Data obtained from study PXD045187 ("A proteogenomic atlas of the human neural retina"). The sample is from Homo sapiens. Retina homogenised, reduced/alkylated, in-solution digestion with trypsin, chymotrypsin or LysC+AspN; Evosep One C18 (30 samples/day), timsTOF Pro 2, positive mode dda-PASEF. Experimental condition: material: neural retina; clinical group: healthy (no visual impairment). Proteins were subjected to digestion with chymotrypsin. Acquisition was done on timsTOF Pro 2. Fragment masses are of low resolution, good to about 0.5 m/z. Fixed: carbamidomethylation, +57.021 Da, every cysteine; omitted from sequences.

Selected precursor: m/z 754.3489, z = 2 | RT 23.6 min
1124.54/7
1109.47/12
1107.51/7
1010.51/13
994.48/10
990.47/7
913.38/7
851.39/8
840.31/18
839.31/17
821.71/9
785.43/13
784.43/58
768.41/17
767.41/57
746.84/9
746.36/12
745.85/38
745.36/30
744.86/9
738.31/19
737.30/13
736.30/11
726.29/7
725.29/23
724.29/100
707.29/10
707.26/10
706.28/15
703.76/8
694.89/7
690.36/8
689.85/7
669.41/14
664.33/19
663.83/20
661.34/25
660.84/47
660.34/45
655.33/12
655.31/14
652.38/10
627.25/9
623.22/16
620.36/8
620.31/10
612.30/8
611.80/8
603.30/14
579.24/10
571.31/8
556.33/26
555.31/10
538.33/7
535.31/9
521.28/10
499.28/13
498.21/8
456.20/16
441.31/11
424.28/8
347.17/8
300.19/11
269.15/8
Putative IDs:
1) QKALDLDPENDSY (confidence 0.99)
Mods: none
Error: -0.4 ppm
Share of listed intensity explained: 46%
Protein: Small glutamine-rich tetratricopeptide repeat-containing protein beta (SGTB, Q96EQ0)
Residues: 177-189
Species: Homo sapiens
Precursor neutral mass: 1506.683 Da
Order taken from the database: K2-L4, S12-Y13
Ions assigned: 269.15 y2 | 498.21 y4 | 627.25 y5 | 724.29 y6 | 839.31 y7 | 690.36 y12^2 | 441.31 b4 | 556.33 b5 | 669.41 b6 | 784.43 b7 | 1010.51 b9 | 1124.54 b10 | 706.28 y6-H2O | 424.28 b4-NH3 | 538.33 b5-H2O | 652.38 b6-NH3 | 767.41 b7-NH3 | 1107.51 b10-NH3 | 300.19 a3 | 745.36 prec-H2O^2 | 725.29 y6+i | 768.41 b7-NH3+i | 785.43 b7+i